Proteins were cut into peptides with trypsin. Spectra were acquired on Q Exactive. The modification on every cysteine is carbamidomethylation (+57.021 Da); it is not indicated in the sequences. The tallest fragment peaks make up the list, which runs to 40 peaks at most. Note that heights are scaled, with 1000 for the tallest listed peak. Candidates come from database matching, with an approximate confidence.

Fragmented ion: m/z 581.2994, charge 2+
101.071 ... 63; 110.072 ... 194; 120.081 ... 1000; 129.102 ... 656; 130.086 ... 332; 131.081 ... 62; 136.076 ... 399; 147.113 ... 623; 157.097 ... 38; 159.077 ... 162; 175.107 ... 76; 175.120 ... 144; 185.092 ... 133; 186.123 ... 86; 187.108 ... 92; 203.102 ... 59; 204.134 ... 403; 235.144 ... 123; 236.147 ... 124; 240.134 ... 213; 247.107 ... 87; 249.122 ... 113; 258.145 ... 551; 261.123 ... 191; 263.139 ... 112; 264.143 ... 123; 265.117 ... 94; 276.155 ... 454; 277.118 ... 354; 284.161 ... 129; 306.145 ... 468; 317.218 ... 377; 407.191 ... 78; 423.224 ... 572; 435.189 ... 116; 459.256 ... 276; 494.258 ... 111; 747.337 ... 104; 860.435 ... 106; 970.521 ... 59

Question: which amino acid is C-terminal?
Lysine, written K.

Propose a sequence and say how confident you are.
1) TTVLCQPTGGK, high, 99%

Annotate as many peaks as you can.
  101.071 Imm-Q
  129.102 y(1)-H2O
  130.086 y(1)-NH3
  147.113 y(1)
  175.107 a(2)
  185.092 b(2)-H2O
  186.123 y(2)-H2O
  187.108 y(2)-NH3
  203.102 b(2)
  204.134 y(2)
  284.161 b(3)-H2O
  459.256 y(5)
  747.337 y(7)
  860.435 y(8)

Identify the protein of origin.
Small ribosomal subunit protein eS27 (crp-6, Q7RVN2), residues 60 to 70.

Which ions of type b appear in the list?
b2.

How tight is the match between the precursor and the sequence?
Taking 581.3003 as the calculated m/z, the error equals -1.5 ppm.